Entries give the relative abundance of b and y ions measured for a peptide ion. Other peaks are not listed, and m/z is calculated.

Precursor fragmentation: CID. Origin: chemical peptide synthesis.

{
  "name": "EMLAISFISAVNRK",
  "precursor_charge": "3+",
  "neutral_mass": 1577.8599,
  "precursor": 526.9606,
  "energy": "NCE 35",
  "Mz": [209.1321,261.0904,294.1848,337.7008,374.1744,394.2429,417.2568,445.2115,467.7771,511.2931,516.3253,567.8351,587.3624,603.3537,645.3276,659.8957,674.3944,716.8845,792.3961,905.4801,1021.5789,1063.5492],
  "i": [1,1,1,1,1,1,1,1,3,100,1,100,1,48,1,20,1,1,1,1,1,1],
  "ion": ["y3^2","b2","y5^2","y6^2","b3","y7^2","y3","b4","y8^2","y9^2","y4","y10^2","y5","y11^2","b6","y12^2","y6","b13^2","b7","b8","y9","b10"]
}

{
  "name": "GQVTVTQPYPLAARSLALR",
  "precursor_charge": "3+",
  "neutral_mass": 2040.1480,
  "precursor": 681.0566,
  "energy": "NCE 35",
  "Mz": [186.0873,280.1818,285.1557,288.2030,358.2323,359.2401,386.2034,429.2694,472.3242,485.2718,534.3378,559.3562,586.3195,664.3959,714.3781,715.4573,728.4252,778.9490,786.4944,811.4308,828.4832,857.5316,877.4834,879.0071,928.5413,970.6156,974.4942,992.5706,1067.6683,1071.5470,1184.6310,1326.7052,1327.7844,1569.8384,1682.9225],
  "i": [1,1,4,1,1,1,2,1,1,7,1,1,5,27,7,3,12,100,1,1,23,1,1,71,33,1,1,1,1,1,1,1,1,1,1],
  "ion": ["b2","y5^2","b3","y2","y6^2","y3","b4","y8^2","y4","b5","y10^2","y5","b6","y12^2","b7","y6","y13^2","y14^2","y7","b8","y15^2","y8","b17^2","y16^2","y17^2","y9","b9","y18^2","y10","b10","b11","b13","y12","b15","b16"]
}

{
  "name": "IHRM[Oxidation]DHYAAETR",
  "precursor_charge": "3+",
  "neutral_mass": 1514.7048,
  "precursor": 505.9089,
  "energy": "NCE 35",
  "Mz": [175.1190,203.1082,204.1293,251.1503,274.1454,276.1666,335.1605,355.6770,403.6899,405.2092,407.2514,424.2065,476.2463,481.7200,485.2216,520.7402,547.2834,554.2867,556.2587,620.7800,633.2882,669.3137,701.8177,710.3468,806.3726,847.4057,962.4326,969.4360],
  "i": [2,1,1,3,1,27,5,1,12,2,2,13,16,4,100,7,27,2,4,26,5,9,3,14,3,3,1,1],
  "ion": ["y1","y3^2","b3^2","b2","y5^2","y2","b5^2","y6^2","b6^2","y3","b3","y7^2","y4","y8^2","b7^2","b8^2","y5","b4","b9^2","b10^2","y10^2","b5","y11^2","y6","b6","y7","y8","b7"]
}

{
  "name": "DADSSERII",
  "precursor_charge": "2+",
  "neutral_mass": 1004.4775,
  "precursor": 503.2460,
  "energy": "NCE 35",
  "Mz": [187.0713,245.1860,302.0983,352.7005,381.1566,389.1303,401.2871,410.2140,437.6987,445.7325,476.1623,530.3297,605.2050,617.3617,704.3937,761.3060,819.4207,874.3901,890.4578],
  "i": [30,16,34,1,17,32,32,17,67,5,22,41,9,55,59,46,62,100,1],
  "ion": ["b2","y2","b3","y6^2","b7^2","b4","y3","y7^2","b8^2","y8^2","b5","y4","b6","y5","y6","b7","y7","b8","y8"]
}

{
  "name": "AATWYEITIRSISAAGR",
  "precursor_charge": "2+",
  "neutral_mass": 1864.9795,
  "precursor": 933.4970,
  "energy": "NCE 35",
  "Mz": [303.1775,374.2146,409.2356,430.2085,461.2467,516.3015,572.8435,574.3307,593.2719,603.3193,637.3647,646.8353,661.3628,703.3774,718.8964,722.3144,782.4119,811.9361,817.4639,835.3985,846.4412,897.9785,936.4462,1031.5956,1049.5303,1144.6797,1205.6313,1273.7223,1292.6633,1405.7474,1436.7856,1492.7794,1563.8165,1622.8649,1634.8536,1691.8751,1723.9126],
  "i": [6,8,3,5,20,6,100,54,9,7,17,7,87,12,15,39,9,19,23,15,6,27,3,15,3,10,28,6,10,17,2,10,5,2,4,8,1],
  "ion": ["y3","y4","y8^2","b4","y5","y10^2","y11^2","y6","b5","b10^2","y12^2","b11^2","y7","b12^2","y13^2","b6","b14^2","y14^2","y8","b7","b16^2","y16^2","b8","y10","b9","y11","b10","y12","b11","b12","y13","b13","b14","y14","b15","b16","y15"]
}

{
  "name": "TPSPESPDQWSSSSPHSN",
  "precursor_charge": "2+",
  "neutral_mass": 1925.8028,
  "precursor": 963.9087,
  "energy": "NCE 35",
  "Mz": [286.1397,357.1517,383.1925,454.2045,494.7096,512.2351,541.2365,558.7389,599.2672,616.2523,628.2686,664.7787,696.3199,708.2947,715.3005,772.8160,802.3326,811.3469,821.3424,854.3659,864.8585,897.8819,913.3848,939.4054,988.4119,1116.4705,1125.4847,1212.5167,1231.4974,1299.5488,1328.5502,1386.5808,1415.5822,1473.6128,1544.6248,1570.6656,1641.6776,1707.7245,1728.7096],
  "i": [2,6,3,31,3,12,11,1,12,1,11,3,1,9,23,2,47,34,100,49,81,47,5,8,28,24,18,10,5,6,65,10,44,21,4,2,18,1,8],
  "ion": ["b3","y3","b4","y4","y9^2","b5","y5","y10^2","b6","y11^2","y6","y12^2","b7","y13^2","y7","y14^2","y8","b8","y15^2","b16^2","y16^2","b17^2","y17^2","b9","y9","y10","b10","b11","y11","b12","y12","b13","y13","b14","y14","b15","y15","b16","y16"]
}

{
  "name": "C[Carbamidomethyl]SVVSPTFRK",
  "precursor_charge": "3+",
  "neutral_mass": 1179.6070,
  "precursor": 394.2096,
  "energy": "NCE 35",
  "Mz": [147.1128,152.1106,225.6448,248.0699,276.1686,303.2139,324.6950,347.1384,368.2110,417.7452,446.2068,450.2823,467.2794,510.7955,517.7581,533.2388,551.3300,630.2916,648.3828,731.3392,735.4148,834.4832,878.4077],
  "i": [14,1,4,20,9,9,41,20,57,59,17,17,100,55,22,20,26,3,11,1,5,1,1],
  "ion": ["y1","y2^2","y3^2","b2","y4^2","y2","y5^2","b3","y6^2","y7^2","b4","y3","y8^2","y9^2","b9^2","b5","y4","b6","y5","b7","y6","y7","b8"]
}

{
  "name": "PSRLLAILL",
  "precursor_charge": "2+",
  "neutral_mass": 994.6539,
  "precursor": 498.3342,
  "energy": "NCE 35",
  "Mz": [185.0921,245.1860,284.1843,319.7029,341.1932,358.2700,376.2449,406.2918,429.3072,432.7869,449.8078,454.2773,542.3912,567.3613,638.3984,655.4753,751.4825,811.5764,864.5665,898.6084],
  "i": [1,29,1,6,4,3,48,1,2,100,1,5,1,12,18,1,91,1,16,1],
  "ion": ["b2","y2","b5^2","b6^2","b3","y3","b7^2","y7^2","y4","b8^2","y8^2","b4","y5","b5","b6","y6","b7","y7","b8","y8"]
}

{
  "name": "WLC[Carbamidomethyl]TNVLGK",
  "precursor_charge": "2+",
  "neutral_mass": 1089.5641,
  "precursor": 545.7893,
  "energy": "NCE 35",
  "Mz": [204.1343,265.6685,300.1707,316.1923,317.2183,396.2076,416.2867,452.7497,460.2013,530.3297,561.2490,631.3774,675.2919,774.3604,791.4080,887.4444,904.4921,944.4658],
  "i": [8,1,20,1,5,3,2,1,8,6,1,19,1,5,100,5,9,1],
  "ion": ["y2","y5^2","b2","y6^2","y3","y7^2","y4","y8^2","b3","y5","b4","y6","b5","b6","y7","b7","y8","b8"]
}

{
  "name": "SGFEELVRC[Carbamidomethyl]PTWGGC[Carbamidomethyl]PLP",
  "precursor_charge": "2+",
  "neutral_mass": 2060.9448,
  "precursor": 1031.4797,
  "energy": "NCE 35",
  "Mz": [326.2074,421.1718,486.2381,543.2595,550.2144,600.2810,663.2985,700.3341,762.3668,786.3604,788.8643,821.3975,868.8796,885.9188,887.4080,917.4060,918.4680,973.9480,984.4608,1078.4987,1144.4915,1175.5514,1276.5990,1300.5925,1399.6609,1462.6783,1512.7450,1519.6998,1576.7213,1641.7876,1736.7520],
  "i": [2,1,2,1,2,6,2,1,8,5,1,2,11,2,1,6,28,100,11,15,19,2,10,18,3,28,1,3,3,1,12],
  "ion": ["y3","b4","y4","y5","b5","y6","b6","y12^2","b7","y7","b14^2","y14^2","b15^2","y15^2","y8","b16^2","b8","b17^2","y9","b9","y10","b10","b11","y11","y12","b12","y13","b13","b14","y14","b15"]
}

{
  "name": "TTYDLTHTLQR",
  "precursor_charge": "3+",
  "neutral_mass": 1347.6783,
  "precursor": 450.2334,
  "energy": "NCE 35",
  "Mz": [175.1190,203.1026,259.1583,303.1775,327.6877,366.1660,378.2116,416.2616,416.6954,434.7536,467.2193,481.1929,492.2671,517.3093,523.7613,573.7988,587.7906,594.2770,624.3226,654.3682,695.3246,755.4158,832.3835,868.4999,933.4312,983.5269,1046.5153],
  "i": [5,8,1,1,1,1,1,2,2,5,1,1,5,1,1,100,1,1,4,1,1,1,1,1,1,1,1],
  "ion": ["y1","b2","y4^2","y2","y5^2","b3","y6^2","y3","b7^2","y7^2","b8^2","b4","y8^2","y4","b9^2","y9^2","b10^2","b5","y10^2","y5","b6","y6","b7","y7","b8","y8","b9"]
}

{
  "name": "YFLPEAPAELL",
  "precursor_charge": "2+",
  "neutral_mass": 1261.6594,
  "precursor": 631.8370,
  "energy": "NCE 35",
  "Mz": [245.1860,311.1390,424.2231,445.2657,521.2758,542.3184,613.3555,721.3555,742.3981,839.4509,889.4454,1018.4880,1099.6034,1131.5721],
  "i": [3,6,6,1,1,21,100,19,1,17,4,11,2,5],
  "ion": ["y2","b2","b3","y4","b4","y5","y6","b6","y7","y8","b8","b9","y10","b10"]
}

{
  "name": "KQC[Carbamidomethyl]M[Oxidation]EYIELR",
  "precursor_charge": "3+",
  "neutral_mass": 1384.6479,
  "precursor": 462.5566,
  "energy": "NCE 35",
  "Mz": [144.6051,175.1190,209.0994,209.1264,257.1608,265.6685,282.6171,288.2030,347.1384,347.2001,411.7214,417.1915,417.2456,428.6700,485.2121,485.2391,530.3297,549.7333,564.2269,565.2545,606.2754,629.2838,693.2695,693.3930,822.4356,856.3328,969.4169,969.4710,1098.4595],
  "i": [1,2,2,2,2,15,4,19,28,28,2,80,80,63,40,40,100,10,3,7,4,1,40,40,2,20,1,1,1],
  "ion": ["y2^2","y1","b3^2","y3^2","b2","y4^2","b4^2","y2","b5^2","y5^2","y6^2","b3","y3","b6^2","b7^2","y7^2","y4","b8^2","b4","y8^2","b9^2","y9^2","b5","y5","y6","b6","b7","y7","b8"]
}